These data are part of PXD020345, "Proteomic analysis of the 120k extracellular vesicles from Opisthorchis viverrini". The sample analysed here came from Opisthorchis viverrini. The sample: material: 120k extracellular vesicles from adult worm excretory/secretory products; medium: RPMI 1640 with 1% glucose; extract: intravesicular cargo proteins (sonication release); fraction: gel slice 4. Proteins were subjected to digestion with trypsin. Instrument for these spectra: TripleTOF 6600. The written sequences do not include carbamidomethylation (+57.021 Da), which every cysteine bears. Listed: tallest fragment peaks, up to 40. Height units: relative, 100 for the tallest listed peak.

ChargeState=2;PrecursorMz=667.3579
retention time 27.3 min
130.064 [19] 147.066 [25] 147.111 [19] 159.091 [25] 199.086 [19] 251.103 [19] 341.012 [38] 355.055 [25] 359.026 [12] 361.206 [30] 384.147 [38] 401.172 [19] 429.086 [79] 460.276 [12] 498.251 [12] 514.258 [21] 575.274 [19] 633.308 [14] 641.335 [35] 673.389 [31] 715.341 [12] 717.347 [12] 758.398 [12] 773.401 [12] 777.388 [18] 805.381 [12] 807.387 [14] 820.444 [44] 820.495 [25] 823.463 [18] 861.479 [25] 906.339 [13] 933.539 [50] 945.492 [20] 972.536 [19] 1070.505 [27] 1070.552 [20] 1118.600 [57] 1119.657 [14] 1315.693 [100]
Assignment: QSGQLFNVVDVK (99%)
Calculated monoisotopic mass: 1332.7038 Da | Explained intensity: 33% | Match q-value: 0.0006 | Order not shown by the fragments: Q1-S2, G3-Q4, N7-V8, D10-V11
Labelled peaks:
130.064 [19](unknown) 147.066 [25](unknown) 147.111 [19](y1) 159.091 [25](unknown) 199.086 [19](unknown) 251.103 [19](unknown) 341.012 [38](unknown) 355.055 [25](unknown) 359.026 [12](unknown) 361.206 [30](y3) 384.147 [38](b4-NH3) 401.172 [19](b4) 429.086 [79](unknown) 460.276 [12](y4) 498.251 [12](unknown) 514.258 [21](b5) 575.274 [19](unknown) 633.308 [14](unknown) 641.335 [35](unknown) 673.389 [31](y6) 715.341 [12](unknown) 717.347 [12](unknown) 758.398 [12](unknown) 773.401 [12](unknown) 777.388 [18](unknown) 805.381 [12](unknown) 807.387 [14](unknown) 820.444 [44](y7) 820.495 [25](unknown) 823.463 [18](unknown) 861.479 [25](unknown) 906.339 [13](unknown) 933.539 [50](y8) 945.492 [20](unknown) 972.536 [19](unknown) 1070.505 [27](b10-H2O) 1070.552 [20](unknown) 1118.600 [57](y10) 1119.657 [14](unknown) 1315.693 [100](unknown)